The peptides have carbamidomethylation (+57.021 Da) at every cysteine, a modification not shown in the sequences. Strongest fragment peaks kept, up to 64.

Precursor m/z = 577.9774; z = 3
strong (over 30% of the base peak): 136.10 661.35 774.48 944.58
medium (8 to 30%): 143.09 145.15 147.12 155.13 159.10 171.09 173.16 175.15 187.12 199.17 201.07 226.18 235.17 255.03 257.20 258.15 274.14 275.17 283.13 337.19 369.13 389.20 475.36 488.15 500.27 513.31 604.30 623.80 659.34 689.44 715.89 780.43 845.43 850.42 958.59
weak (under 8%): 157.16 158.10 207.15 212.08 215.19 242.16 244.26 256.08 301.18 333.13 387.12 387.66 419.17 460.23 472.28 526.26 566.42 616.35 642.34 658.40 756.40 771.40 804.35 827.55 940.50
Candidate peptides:
1) ATQPQYVGLLGESIQK (prob. 0.99)
Mods: none
Theoretical neutral mass: 1730.9203 Da
Error: -5.7 ppm
Explained intensity: 56%
Bonds covered: 12 of 15
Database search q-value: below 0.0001
Protein match: Beta-adaptin appendage C-terminal subdomain domain-containing protein (AB1Y20_007749, A0AB34IUV0)
Protein positions: 904-919
Peak identities: 136.10 Y immonium, 145.15 a2, 147.12 y1, 155.13 b2-H2O, 173.16 b2, 257.20 y2-H2O, 258.15 y2-NH3, 275.17 y2, 283.13 b3-H2O, 301.18 b3, 387.66 y7++, 475.36 y4, 513.31 y10-H2O++, 526.26 b5, 604.30 y5, 661.35 y6, 689.44 b6, 756.40 y7-H2O, 774.48 y7, 780.43 y14++, 845.43 b8, 940.50 b9-H2O, 944.58 y9, 958.59 b9

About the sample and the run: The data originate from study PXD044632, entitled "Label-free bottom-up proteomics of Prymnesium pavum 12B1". Material from Prymnesium parvum was analysed. The sample: strain: 12B1; material: lyophilized cell pellet; extract: tryptic peptides (urea/SDS lysate). Cleavage enzyme: trypsin. Instrument = Orbitrap Fusion; fragmentation = HCD. Fragments were measured at unit resolution, so match them within 0.5 m/z.